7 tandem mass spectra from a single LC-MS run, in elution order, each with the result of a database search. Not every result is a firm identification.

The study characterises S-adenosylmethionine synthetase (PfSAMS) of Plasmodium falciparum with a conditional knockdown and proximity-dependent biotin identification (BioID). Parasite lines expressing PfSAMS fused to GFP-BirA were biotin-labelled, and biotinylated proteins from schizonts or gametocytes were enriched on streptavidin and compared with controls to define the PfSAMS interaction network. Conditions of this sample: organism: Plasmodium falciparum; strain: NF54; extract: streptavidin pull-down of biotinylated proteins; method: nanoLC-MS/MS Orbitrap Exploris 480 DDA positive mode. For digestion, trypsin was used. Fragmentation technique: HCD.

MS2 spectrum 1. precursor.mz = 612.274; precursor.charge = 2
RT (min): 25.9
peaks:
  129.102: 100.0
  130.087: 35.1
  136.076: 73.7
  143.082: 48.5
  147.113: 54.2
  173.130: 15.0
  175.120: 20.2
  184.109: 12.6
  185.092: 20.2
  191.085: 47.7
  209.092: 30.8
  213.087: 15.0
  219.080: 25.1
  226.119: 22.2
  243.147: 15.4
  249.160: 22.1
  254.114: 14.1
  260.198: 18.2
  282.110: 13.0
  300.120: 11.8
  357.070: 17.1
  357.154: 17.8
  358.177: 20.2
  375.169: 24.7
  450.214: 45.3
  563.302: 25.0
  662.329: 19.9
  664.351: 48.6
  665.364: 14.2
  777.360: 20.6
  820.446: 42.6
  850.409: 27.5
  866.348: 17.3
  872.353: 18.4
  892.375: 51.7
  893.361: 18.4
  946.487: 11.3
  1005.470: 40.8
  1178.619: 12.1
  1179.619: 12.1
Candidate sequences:
1. SMIDDNMEIR [0.99]
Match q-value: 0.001 | Neutral mass: 1222.533 Da
Annotated peaks:
175.120 y1
662.329 y5
777.360 y6
892.375 y7
1005.470 y8
219.080 b2
191.085 a2

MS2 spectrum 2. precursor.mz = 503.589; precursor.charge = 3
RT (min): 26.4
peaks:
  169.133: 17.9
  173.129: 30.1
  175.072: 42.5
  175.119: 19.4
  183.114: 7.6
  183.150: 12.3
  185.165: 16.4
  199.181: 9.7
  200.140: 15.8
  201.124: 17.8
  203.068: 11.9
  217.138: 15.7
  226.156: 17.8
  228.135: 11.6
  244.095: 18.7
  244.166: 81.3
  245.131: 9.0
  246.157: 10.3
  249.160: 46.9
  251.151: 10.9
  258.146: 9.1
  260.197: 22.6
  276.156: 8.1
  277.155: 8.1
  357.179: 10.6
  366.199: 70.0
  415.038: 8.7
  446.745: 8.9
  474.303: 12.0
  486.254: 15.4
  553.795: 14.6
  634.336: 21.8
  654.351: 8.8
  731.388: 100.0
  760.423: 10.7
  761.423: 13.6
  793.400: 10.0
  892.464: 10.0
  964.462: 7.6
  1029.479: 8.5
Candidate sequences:
1. DSSIHLNFDHVPK [0.90]
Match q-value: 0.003 | Neutral mass: 1507.745 Da
Annotated peaks:
244.166 y2
553.795 y9++
203.068 b2
1029.479 b9
226.156 y2-H2O
175.072 a2

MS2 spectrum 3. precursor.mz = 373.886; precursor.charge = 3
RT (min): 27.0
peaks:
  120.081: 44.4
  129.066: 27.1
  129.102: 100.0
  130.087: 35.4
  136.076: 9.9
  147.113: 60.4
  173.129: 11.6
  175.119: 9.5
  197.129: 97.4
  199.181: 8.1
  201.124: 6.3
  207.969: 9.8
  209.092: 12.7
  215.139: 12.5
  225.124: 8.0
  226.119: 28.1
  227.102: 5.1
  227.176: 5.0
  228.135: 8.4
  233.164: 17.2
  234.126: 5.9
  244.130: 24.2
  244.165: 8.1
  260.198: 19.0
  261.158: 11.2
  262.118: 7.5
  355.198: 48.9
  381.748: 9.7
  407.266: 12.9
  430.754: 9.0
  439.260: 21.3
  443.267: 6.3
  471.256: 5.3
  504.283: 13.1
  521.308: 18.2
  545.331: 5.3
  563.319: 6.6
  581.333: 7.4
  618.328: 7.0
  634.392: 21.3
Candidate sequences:
1. EIDKLNFIK [0.99]
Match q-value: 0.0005 | Neutral mass: 1118.636 Da
Annotated peaks:
147.113 y1
260.198 y2
407.266 y3
521.308 y4
261.158 y4++
634.392 y5
381.748 y6++
439.260 y7++
129.102 y1-H2O
130.087 y1-NH3
504.283 y4-NH3
225.124 b2-H2O
581.333 b5-H2O
215.139 a2
471.256 int. DKLN
120.081 imm. F

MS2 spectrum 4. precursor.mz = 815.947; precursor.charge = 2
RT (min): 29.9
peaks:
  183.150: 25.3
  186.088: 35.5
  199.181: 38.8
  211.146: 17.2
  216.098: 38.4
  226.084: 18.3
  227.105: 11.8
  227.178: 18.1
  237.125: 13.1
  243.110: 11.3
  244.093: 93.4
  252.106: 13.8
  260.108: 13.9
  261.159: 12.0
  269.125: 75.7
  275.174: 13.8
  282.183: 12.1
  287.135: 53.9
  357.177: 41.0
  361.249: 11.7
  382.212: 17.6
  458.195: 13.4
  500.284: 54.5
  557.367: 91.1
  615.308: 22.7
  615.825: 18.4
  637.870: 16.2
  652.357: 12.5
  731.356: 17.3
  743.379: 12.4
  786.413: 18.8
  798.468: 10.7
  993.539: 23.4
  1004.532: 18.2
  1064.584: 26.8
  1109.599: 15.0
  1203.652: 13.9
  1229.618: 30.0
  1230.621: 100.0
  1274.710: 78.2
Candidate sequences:
1. NELPLAYQNVTIQK [0.90]
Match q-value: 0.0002 | Neutral mass: 1629.879 Da
Annotated peaks:
275.174 y2
993.539 y8
1064.584 y9
1274.710 y11
637.870 y11++
244.093 b2
357.177 b3
226.084 b2-H2O
216.098 a2
282.183 int. PLA

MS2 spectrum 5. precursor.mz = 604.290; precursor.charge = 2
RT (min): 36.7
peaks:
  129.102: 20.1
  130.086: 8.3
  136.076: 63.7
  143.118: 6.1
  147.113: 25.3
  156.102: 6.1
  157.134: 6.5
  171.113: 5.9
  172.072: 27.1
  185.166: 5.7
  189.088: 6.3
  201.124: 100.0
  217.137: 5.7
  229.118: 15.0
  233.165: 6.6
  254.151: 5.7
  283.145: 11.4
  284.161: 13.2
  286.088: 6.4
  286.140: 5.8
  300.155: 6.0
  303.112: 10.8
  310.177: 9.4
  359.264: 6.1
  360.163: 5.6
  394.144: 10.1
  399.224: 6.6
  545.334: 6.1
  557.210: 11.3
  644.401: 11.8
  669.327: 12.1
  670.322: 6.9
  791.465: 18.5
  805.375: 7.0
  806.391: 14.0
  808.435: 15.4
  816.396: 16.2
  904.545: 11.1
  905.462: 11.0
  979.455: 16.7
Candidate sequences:
1. DIYFMDIYK [0.99]
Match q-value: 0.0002 | Neutral mass: 1206.565 Da
Annotated peaks:
147.113 y1
310.177 y2
669.327 y5
816.396 y6
979.455 y7
229.118 b2
129.102 y1-H2O
130.086 y1-NH3
201.124 a2
394.144 int. FMD
557.210 int. YFMD
136.076 imm. Y

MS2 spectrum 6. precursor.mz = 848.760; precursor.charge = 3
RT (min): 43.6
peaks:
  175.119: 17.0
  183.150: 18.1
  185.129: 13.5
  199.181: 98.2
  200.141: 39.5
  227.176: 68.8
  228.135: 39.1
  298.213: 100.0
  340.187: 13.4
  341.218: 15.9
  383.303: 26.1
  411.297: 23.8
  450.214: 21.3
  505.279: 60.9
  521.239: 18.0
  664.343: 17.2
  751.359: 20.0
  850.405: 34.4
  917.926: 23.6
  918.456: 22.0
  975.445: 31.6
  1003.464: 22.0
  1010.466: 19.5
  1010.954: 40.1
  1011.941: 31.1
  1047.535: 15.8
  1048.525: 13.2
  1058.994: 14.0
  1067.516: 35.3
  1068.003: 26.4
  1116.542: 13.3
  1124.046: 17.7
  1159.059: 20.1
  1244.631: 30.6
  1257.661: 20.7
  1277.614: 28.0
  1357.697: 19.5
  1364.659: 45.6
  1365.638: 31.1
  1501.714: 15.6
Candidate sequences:
1. VPSSEEHIFNFPIEWNIPNFK [0.60]
Neutral mass: 2543.258 Da
Annotated peaks:
505.279 y4
1047.535 y8
1257.661 y10

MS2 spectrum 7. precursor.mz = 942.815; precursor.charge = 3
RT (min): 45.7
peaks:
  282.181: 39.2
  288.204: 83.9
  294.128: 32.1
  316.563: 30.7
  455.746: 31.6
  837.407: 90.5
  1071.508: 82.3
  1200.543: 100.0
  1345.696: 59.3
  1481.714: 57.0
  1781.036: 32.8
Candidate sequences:
1. VGTPLYMVHAYIPAIESFGFETDLR [0.60]
Neutral mass: 2825.423 Da
Annotated peaks:
288.204 y2
837.407 y7
1071.508 y9
1200.543 y10
1481.714 y13
1345.696 b12
282.181 int. IPA